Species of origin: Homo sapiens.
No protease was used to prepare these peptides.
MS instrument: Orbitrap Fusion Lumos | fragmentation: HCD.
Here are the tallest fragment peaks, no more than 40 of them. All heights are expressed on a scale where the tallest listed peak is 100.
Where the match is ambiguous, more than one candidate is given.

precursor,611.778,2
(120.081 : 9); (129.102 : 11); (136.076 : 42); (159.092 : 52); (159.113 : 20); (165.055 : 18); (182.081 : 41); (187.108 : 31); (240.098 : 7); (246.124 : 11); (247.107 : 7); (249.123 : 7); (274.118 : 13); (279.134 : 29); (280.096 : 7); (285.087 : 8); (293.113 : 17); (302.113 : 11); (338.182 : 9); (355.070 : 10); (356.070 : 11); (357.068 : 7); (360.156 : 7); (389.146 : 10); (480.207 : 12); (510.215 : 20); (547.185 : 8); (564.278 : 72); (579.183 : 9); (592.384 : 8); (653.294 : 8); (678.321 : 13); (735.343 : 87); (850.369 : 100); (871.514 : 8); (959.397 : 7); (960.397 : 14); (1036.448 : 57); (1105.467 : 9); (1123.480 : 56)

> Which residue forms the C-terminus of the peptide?
Y, tyrosine.

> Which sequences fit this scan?
VSWDGNPERY
Chance of being right: 99%

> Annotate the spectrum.
y1 +Y (182.081), y2 +R (338.182), y4 +PE (564.278), y5 +N (678.321), y6 +G (735.343), y7 +D (850.369), y8 +W (1036.448), y9 +S (1123.480), b2 +VS (187.108), y8-17^2 (510.215), y9-18 (1105.467), a2 (159.113), SW-28 internal (246.124), SW internal (274.118), WD internal (302.113), SWD internal (389.146), imm. Y (136.076), imm. W (159.092)

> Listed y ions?
y1, y2, y4, y5, y6, y7, y8 and y9.